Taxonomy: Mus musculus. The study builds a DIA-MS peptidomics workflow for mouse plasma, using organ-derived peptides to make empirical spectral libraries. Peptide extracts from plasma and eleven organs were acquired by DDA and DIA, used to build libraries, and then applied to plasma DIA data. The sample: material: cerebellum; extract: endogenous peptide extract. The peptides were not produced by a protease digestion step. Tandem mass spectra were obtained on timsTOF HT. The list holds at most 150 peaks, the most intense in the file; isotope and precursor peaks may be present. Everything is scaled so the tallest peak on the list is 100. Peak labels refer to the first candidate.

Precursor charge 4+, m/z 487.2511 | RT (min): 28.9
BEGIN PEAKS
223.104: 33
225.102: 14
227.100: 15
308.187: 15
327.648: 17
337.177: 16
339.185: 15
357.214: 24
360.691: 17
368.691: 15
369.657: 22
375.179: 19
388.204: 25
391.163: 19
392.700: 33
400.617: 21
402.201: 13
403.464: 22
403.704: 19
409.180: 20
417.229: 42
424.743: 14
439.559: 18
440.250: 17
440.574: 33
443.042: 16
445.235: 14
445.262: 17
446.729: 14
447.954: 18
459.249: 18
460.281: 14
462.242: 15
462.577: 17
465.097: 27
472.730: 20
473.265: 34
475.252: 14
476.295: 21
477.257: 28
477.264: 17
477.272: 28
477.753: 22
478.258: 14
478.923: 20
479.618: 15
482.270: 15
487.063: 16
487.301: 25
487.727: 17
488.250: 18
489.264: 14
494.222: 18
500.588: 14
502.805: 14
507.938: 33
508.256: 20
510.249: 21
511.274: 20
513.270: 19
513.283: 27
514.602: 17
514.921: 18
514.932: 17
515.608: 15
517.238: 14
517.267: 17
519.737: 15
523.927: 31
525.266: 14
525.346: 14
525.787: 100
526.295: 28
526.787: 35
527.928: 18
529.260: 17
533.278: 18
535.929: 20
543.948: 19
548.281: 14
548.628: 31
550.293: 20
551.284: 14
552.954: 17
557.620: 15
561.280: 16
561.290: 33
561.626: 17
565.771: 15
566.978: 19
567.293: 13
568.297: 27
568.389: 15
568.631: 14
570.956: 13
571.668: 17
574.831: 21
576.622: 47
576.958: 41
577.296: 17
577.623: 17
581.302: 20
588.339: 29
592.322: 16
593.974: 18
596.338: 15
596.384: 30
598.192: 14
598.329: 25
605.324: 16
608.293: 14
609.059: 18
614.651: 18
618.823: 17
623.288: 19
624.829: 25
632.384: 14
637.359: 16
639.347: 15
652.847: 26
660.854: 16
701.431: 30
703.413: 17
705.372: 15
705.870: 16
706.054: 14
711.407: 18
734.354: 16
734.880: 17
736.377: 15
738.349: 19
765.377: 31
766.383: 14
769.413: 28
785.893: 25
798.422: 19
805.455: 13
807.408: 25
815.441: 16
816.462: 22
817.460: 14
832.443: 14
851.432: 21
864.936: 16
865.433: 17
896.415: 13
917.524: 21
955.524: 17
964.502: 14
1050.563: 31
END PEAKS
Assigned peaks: 357.214 -> KDL internal, 391.163 -> b4-H2O, 409.180 -> b4, 477.264 -> y9++, 494.222 -> SYKD internal, 513.283 -> y14+++, 517.267 -> y10-NH3++, 525.787 -> y10++, 529.260 -> b14+++, 552.954 -> b15+++, 565.771 -> b10++, 576.622 -> b16+++, 576.958 -> b16+++ M+1, 577.296 -> b16+++ M+2, 588.339 -> y6, 623.288 -> b11++, 639.347 -> y12-NH3++, 701.431 -> y7, 705.372 -> y13++, 705.870 -> y13++ M+1, 765.377 -> b7, 766.383 -> b7 M+1, 769.413 -> y14++, 816.462 -> y8, 817.460 -> y8 M+1, 896.415 -> b8, 1050.563 -> y10
ID: GTSYKDLMPHDLARAALS 0.99
PTMs: none; Molecular formula: C84H136N24O27S; Theoretical neutral mass: 1944.9727 Da; Mass error: +1.3 ppm; Matched intensity: 22%; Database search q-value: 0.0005; Protein match: Trifunctional enzyme subunit beta, mitochondrial (Hadhb, Q99JY0); Measured neutral mass: 1944.975 Da